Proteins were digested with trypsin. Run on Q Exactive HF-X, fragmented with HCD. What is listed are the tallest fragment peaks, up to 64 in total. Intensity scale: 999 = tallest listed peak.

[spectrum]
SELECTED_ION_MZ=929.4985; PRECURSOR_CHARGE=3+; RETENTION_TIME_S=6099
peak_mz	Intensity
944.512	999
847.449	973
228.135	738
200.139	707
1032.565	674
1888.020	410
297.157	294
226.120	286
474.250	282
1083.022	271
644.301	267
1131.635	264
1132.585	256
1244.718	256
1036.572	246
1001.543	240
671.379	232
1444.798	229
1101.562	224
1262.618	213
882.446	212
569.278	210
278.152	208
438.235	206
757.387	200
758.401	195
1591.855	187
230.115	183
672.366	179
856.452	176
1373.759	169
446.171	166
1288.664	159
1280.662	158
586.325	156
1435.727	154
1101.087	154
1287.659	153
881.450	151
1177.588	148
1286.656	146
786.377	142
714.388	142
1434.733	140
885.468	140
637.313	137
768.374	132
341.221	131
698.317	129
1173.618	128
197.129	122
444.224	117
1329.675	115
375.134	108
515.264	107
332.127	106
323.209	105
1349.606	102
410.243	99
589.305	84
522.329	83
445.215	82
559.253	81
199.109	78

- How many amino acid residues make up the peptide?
  It contains 25 residues.

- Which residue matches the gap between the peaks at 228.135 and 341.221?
  Peak-to-peak difference 113.086; matches leucine or isoleucine (L/I), residue mass 113.084.

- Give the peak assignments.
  [(474.25, "y4"), (637.31, "y5"), (847.45, "y7"), (1032.57, "y9"), (1131.64, "y10"), (1244.72, "y11"), (1373.76, "y12"), (1444.80, "y13"), (1591.86, "y14"), (1888.02, "y17"), (944.51, "y17++"), (1036.57, "y19++"), (1101.09, "y20++"), (228.14, "b2"), (341.22, "b3"), (786.38, "b7"), (714.39, "y13-NH3++"), (323.21, "b3-H2O"), (438.24, "b4-NH3"), (569.28, "b5-NH3"), (698.32, "b6-NH3"), (768.37, "b7-H2O"), (881.45, "b8-H2O"), (882.45, "b8-NH3"), (200.14, "a2"), (226.12, "PQ internal"), (297.16, "PQA internal"), (332.13, "MEA internal"), (375.13, "NME internal"), (444.22, "PQAF internal"), (446.17, "NMEA internal"), (515.26, "PQAFA internal"), (644.30, "PQAFAE internal")]

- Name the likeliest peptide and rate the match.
  - QVINMEALPQAFAELVGKPLYPMAR 0.99

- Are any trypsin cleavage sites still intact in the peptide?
  Missed sites: 0.